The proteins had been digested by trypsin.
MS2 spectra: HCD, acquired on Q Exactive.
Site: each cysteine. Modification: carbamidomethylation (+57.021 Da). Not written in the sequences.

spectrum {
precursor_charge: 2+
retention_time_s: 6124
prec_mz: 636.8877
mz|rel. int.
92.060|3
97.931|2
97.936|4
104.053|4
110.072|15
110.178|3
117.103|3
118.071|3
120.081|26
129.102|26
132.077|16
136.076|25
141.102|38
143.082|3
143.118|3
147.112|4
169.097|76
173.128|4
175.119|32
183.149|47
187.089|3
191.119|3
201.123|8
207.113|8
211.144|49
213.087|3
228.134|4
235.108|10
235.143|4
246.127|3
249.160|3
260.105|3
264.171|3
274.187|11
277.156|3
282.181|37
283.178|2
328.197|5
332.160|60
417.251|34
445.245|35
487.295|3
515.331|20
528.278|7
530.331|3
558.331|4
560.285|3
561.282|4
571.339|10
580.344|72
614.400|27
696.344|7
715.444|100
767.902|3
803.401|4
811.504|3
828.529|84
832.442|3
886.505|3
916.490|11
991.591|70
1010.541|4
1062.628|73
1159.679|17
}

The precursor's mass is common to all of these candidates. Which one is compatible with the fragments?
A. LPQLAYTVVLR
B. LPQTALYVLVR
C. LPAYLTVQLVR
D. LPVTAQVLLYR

The answer is C.

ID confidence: confident, 99%
Peak assignments: 136.08 imm(Y) | 141.10 int. PA-CO | 169.10 int. PA | 173.13 int. TV-CO | 175.12 y1+ | 183.15 a2+ | 201.12 int. TV | 207.11 int. AY-CO | 211.14 b2+ | 228.13 int. VQ | 235.11 int. AY | 249.16 int. YL-CO | 264.17 b3-H2O+ | 274.19 y2+ | 277.16 int. YL | 282.18 b3+ | 332.16 int. PAY | 417.25 a4+ | 445.25 b4+ | 487.30 y8-H2O++ | 515.33 y4+ | 530.33 a5+ | 558.33 b5+ | 571.34 y10-H2O++ | 580.34 y10++ | 614.40 y5+ | 715.44 y6+ | 811.50 y7-NH3+ | 828.53 y7+ | 886.51 b8+ | 991.59 y8+ | 1062.63 y9+ | 1159.68 y10+